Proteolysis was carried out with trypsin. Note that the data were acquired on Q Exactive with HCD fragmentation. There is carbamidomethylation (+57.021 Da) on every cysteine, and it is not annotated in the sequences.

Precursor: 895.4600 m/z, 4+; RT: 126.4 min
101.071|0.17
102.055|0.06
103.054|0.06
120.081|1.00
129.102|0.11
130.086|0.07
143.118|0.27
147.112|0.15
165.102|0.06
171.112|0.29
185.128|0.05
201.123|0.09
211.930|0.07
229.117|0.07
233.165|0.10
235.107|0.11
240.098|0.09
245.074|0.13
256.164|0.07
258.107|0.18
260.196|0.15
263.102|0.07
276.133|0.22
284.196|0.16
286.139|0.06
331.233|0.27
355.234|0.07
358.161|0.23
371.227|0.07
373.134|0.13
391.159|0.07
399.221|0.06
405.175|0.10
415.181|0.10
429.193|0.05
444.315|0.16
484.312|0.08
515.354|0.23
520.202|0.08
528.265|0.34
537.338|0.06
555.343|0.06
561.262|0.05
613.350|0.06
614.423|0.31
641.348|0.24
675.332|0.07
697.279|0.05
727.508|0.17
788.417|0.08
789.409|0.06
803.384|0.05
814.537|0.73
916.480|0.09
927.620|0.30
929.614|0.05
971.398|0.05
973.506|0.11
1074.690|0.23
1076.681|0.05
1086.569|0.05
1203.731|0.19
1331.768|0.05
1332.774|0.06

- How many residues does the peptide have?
  Residue count: 32.

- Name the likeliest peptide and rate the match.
  AVIDEIFQGLDANQDEQVDFQEFISLVAIALK
Match confidence: high, 99%

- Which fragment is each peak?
  101.071 (imm(Q)), 102.055 (imm(E)), 120.081 (imm(F)), 129.102 (y1-H2O), 130.086 (y1-NH3), 143.118 (a2), 147.112 (y1), 171.112 (b2), 185.128 (internal AI), 201.123 (internal IS), 229.117 (internal ID), 235.107 (internal DF-CO), 240.098 (internal EQ-H2O), 245.074 (internal DE), 256.164 (internal AIA), 258.107 (internal EQ), 260.196 (y2), 263.102 (internal DF), 276.133 (internal FQ), 284.196 (b3), 286.139 (internal GLD), 331.233 (y3), 355.234 (internal VAIA), 358.161 (internal IDE), 371.227 (a4), 373.134 (internal QDE), 391.159 (internal DFQ), 399.221 (b4), 405.175 (internal FQE), 444.315 (y4), 515.354 (y5), 520.202 (internal DFQE), 528.265 (b5), 613.350 (a6), 614.423 (y6), 641.348 (b6), 727.508 (y7), 788.417 (b7), 814.537 (y8), 916.480 (b8), 927.620 (y9), 1074.690 (y10), 1086.569 (b10), 1203.731 (y11)

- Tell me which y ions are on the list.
  y1, y2, y3, y4, y5, y6, y7, y8, y9, y10 and y11.

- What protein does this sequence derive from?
  Protein S100-A12 (S100A12, P80511, Homo sapiens), residues 52 to 83.